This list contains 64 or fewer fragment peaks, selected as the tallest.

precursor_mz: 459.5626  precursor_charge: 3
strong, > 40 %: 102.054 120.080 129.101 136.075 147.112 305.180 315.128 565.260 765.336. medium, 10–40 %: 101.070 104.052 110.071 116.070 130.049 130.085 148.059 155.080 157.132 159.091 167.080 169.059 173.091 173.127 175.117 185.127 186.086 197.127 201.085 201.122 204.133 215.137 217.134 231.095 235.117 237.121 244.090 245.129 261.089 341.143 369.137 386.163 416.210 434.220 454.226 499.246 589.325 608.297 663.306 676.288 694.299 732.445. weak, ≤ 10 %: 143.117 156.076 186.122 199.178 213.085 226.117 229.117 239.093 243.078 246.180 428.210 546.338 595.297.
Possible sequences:
  ANEALIAEMETGK [secure]
Modifications: none
Error: +0.5 ppm
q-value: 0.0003
From protein: DUF6673 domain-containing protein (GXM18_27475, A0ABX6JF96)
Location: 99-111
Peak assignments: 102.05 E immonium, 104.05 M immonium, 129.10 y1-H2O, 130.09 y1-NH3, 147.11 y1, 157.13 internal-AL-CO, 169.06 b2-NH3, 173.09 internal-EA-CO, 185.13 internal-AL, 186.09 b2, 186.12 y2-H2O, 201.09 internal-EA, 204.13 y2, 213.09 internal-ET-H2O, 231.10 internal-ET, 243.08 internal-EM-H2O, 244.09 internal-NE, 261.09 internal-EM, 305.18 y3, 315.13 b3, 369.14 b4-NH3, 386.16 b4, 416.21 y4-H2O, 428.21 internal-NEAL, 434.22 y4, 499.25 b5, 565.26 y5, 676.29 y6-H2O, 694.30 y6, 765.34 y7

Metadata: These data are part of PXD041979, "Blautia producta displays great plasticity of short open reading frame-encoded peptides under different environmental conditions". Species sampled: Blautia producta ATCC 27340 = DSM 2950. Recorded for this sample: strain: DSM 2950; genome: CP039126; material: cells; time: exponential phase; medium: YCFA; extract: low-molecular-weight fraction, basic depletion (ACN/TEAB). enzyme=trypsin. Fragmentation = HCD.